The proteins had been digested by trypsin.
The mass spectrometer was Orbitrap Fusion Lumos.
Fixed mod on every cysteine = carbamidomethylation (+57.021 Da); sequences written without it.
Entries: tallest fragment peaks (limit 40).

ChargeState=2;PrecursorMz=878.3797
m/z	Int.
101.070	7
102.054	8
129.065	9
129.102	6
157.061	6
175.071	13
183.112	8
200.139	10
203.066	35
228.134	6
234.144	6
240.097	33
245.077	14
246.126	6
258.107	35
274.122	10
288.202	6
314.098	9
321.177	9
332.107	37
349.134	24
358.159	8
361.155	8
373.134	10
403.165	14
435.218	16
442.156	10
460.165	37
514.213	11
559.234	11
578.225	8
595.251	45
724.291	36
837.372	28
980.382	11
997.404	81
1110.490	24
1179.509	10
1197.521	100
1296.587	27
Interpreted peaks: y2+ +SK 234.14, y3+ +S 321.18, y4+ +N 435.22, y5+ +C 595.25, y6+ +E 724.29, y7+ +L 837.37, y8+ +C 997.40, y9+ +I 1110.49, y10+ +S 1197.52, y11+ +V 1296.59, b2+ +SD 203.07, b3+ +E 332.11, b4+ +Q 460.17, b5+ +V 559.23, y1-H2O+ 129.10, y5-NH3+ 578.23, y8-NH3+ 980.38, y10-H2O+ 1179.51, b3-H2O+ 314.10, b4-H2O+ 442.16, a2+ 175.07, int. QV-CO 200.14, int. QV 228.13, int. EQ-H2O 240.10, int. DE 245.08, int. IC-CO 246.13, int. EQ 258.11, int. IC 274.12, int. SIC 361.16, int. DEQ 373.13, int. CLE 403.17, Q immonium 101.07, E immonium 102.05
Sequences that fit: {"SDEQVSICLECNSSK": "99%"}
PTMs: only the fixed ones
Theoretical neutral mass: 1754.7451 Da
Mass error: -0.2 ppm
Explained intensity: 91%
Bonds covered: 12 of 14
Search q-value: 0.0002
Measured neutral mass: 1754.745 Da
Residues whose order the peaks leave open: S1-D2, S14-K15